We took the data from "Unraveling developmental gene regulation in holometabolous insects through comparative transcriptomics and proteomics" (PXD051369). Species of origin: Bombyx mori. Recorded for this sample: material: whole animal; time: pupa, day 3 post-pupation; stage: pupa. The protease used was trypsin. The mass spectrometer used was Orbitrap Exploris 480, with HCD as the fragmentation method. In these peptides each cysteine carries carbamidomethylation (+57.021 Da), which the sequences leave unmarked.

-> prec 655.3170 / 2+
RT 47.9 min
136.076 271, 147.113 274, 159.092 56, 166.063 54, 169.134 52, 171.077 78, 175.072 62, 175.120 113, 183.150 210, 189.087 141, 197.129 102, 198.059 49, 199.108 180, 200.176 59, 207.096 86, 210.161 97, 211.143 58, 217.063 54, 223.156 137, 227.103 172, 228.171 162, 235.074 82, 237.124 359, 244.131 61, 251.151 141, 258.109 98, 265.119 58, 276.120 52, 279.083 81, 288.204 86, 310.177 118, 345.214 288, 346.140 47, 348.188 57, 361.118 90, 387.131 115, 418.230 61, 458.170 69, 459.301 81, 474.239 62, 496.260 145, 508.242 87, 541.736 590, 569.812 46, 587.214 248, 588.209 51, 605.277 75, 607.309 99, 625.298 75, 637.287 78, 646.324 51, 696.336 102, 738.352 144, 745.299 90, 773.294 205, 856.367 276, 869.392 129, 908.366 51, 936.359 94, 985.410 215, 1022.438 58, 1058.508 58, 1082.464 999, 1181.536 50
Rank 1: KVPECAEWYK
Confidence: secure
Competing matches: none in contention
Mods: only the fixed ones
Elemental formula: C60H88N14O17S
Calculated monoisotopic mass: 1308.6173 Da
Mass error: +1.7 ppm
Explained intensity: 56%
Bonds covered: 9 of 9
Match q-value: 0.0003
Species: Bombyx mori
Neutral mass: 1308.619 Da
Assignments:
147.113 → y1
310.177 → y2
496.260 → y3
625.298 → y4
696.336 → y5
856.367 → y6
985.410 → y7
1082.464 → y8
541.736 → y8²⁺
1181.536 → y9
228.171 → b2
210.161 → b2-H2O
211.143 → b2-NH3
200.176 → a2
169.134 → internal-VP-CO
197.129 → internal-VP
199.108 → internal-PE-CO
227.103 → internal-PE
361.118 → internal-ECA
387.131 → internal-PEC
458.170 → internal-PECA
587.214 → internal-PECAE
773.294 → internal-PECAEW
136.076 → imm. Y
159.092 → imm. W